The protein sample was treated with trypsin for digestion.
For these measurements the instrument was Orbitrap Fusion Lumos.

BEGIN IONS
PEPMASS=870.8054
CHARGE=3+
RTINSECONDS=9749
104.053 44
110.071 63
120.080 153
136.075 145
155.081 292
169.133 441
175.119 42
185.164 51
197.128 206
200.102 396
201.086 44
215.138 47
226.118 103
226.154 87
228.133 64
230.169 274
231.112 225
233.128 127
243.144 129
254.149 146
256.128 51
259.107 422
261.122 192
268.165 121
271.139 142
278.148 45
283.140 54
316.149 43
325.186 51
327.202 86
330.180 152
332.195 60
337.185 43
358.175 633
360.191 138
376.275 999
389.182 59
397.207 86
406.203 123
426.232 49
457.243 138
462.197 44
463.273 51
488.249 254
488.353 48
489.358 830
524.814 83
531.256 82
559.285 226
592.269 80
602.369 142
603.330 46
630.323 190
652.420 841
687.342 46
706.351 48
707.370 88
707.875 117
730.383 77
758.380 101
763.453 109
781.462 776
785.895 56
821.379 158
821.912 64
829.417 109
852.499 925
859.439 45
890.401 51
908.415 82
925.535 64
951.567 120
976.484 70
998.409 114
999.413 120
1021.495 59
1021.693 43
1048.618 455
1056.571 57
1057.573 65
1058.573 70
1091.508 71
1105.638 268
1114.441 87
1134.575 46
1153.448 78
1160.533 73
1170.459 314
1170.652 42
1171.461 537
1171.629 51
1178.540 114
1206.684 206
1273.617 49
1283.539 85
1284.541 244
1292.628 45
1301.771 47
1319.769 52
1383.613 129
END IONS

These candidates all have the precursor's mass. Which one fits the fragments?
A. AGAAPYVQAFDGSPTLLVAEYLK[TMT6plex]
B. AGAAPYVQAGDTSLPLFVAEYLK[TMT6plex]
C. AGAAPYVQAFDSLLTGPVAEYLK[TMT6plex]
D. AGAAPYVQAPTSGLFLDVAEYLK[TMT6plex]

C.

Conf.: 99%
Matched peaks:
Imm-F: 120.08
Imm-Y: 136.08
int(GP): 155.08
int(PV-CO): 169.13
int(PV): 197.13
b3: 200.10
int(AE): 201.09
int(LT): 215.14
int(VQ): 228.13
tag ion: 230.17
int(PY-CO): 233.13
a4: 243.14
int(GPV): 254.15
int(TGP): 256.13
int(PY): 261.12
int(PVA): 268.17
b4: 271.14
int(DSL): 316.15
int(GPVA): 325.19
int(PYV): 360.19
y1: 376.28
int(PVAE): 397.21
int(QAFD): 462.20
int(PYVQ): 488.25
y2: 489.36
y7++: 524.81
b6: 531.26
int(PYVQA): 559.29
b7: 630.32
y3: 652.42
int(PYVQAF): 706.35
a8: 730.38
b8: 758.38
y4-H2O: 763.45
y4: 781.46
b9: 829.42
y5: 852.50
y6: 951.57
b10: 976.48
y7: 1048.62
b11: 1091.51
y8: 1105.64
b12-H2O: 1160.53
b12: 1178.54
y9: 1206.68
b13-H2O: 1273.62
y10-H2O: 1301.77
y10: 1319.77